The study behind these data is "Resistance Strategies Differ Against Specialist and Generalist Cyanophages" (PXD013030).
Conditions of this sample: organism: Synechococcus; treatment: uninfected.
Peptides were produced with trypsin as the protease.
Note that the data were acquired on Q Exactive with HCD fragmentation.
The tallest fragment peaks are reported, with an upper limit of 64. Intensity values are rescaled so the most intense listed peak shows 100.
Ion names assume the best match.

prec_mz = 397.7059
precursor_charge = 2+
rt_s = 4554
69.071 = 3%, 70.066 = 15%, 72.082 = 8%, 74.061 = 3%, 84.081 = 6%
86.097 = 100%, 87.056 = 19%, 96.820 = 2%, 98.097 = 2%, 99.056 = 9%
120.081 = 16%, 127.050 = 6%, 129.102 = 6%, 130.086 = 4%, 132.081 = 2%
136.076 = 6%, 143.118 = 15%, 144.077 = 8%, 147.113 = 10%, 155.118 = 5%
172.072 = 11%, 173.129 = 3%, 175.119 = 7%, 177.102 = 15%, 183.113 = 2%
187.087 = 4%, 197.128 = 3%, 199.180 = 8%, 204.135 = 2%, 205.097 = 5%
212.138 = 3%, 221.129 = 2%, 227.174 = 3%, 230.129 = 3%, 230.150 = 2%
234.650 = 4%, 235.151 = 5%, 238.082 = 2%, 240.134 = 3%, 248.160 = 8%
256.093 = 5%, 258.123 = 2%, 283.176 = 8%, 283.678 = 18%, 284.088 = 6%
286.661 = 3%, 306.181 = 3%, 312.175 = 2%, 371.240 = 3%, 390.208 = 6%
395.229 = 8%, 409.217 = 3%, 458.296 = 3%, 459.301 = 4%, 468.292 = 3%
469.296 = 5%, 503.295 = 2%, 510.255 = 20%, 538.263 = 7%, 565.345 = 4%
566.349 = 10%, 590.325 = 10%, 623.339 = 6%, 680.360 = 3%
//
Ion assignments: 147.113 y1 +K | 248.160 y2 +T | 395.229 y3 +F | 510.255 y4 +D | 623.339 y5 +L | 312.175 y5++ | 680.360 y6 +G | 172.072 b2 +[Carbamidomethyl]-GG | 129.102 y1-H2O | 130.086 y1-NH3 | 230.150 y2-H2O | 87.056 a1 | 144.077 a2 | 74.061 imm. T | 84.081 imm. K-NH3 | 86.097 imm. L/I | 120.081 imm. F
Leading candidate: [Carbamidomethyl]-GGLDFTK [0.85]
Modified residues: carbamidomethylation on the N-terminus
Formula: C35H55N9O12
Calculated mass: 793.3970 Da
Backbone bonds with an ion: 6 of 6
Measured neutral mass: 793.397 Da
Stretches of unproven order: none